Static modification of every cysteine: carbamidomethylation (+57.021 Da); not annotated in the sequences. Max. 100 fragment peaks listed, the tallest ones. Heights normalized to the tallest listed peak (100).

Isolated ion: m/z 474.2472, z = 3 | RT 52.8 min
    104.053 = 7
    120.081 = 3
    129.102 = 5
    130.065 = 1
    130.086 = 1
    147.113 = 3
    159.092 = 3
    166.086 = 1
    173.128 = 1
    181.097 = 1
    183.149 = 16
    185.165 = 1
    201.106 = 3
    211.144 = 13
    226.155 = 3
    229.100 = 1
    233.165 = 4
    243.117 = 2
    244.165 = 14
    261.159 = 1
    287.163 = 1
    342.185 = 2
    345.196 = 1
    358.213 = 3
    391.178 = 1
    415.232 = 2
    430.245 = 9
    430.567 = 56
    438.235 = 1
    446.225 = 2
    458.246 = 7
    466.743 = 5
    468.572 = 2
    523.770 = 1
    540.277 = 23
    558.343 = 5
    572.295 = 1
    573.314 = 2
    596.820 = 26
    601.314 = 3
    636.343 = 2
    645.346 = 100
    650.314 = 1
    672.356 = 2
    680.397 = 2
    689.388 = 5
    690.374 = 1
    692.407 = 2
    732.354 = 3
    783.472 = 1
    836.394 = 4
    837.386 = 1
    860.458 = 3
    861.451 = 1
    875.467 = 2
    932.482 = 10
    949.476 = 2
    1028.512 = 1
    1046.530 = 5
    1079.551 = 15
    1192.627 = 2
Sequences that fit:
1. MPLFGWMKWPK (secure, 99%)
Mods: none
Calculated monoisotopic mass: 1419.7196 Da
Precursor mass error: +0.2 ppm
Matched intensity: 89%
Backbone bonds with an ion: 10 of 10
Precursor neutral mass: 1419.720 Da
Order taken from the database: none
What each peak is: 104.053 imm M; 120.081 imm F; 129.102 y1-H2O; 130.086 y1-NH3; 147.113 y1; 159.092 imm W; 183.149 int. PL-CO; 201.106 a2; 211.144 int. PL; 226.155 y2-H2O; 229.100 b2; 233.165 int. LF-CO; 244.165 y2; 261.159 int. LF; 342.185 b3; 345.196 y5++; 358.213 int. PLF; 391.178 int. FGW; 415.232 int. PLFG; 430.245 y3; 430.567 y10+++; 438.235 y6++; 446.225 int. WMK; 466.743 y7++; 468.572 precursor-NH3+++; 540.277 y8++; 558.343 y4; 596.820 y9++; 601.314 int. PLFGW; 645.346 y10++; 672.356 y5-NH3; 689.388 y5; 732.354 b6; 875.467 y6; 932.482 y7; 1079.551 y8; 1192.627 y9

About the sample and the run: These are HCD spectra. The sample consists of synthetic peptides.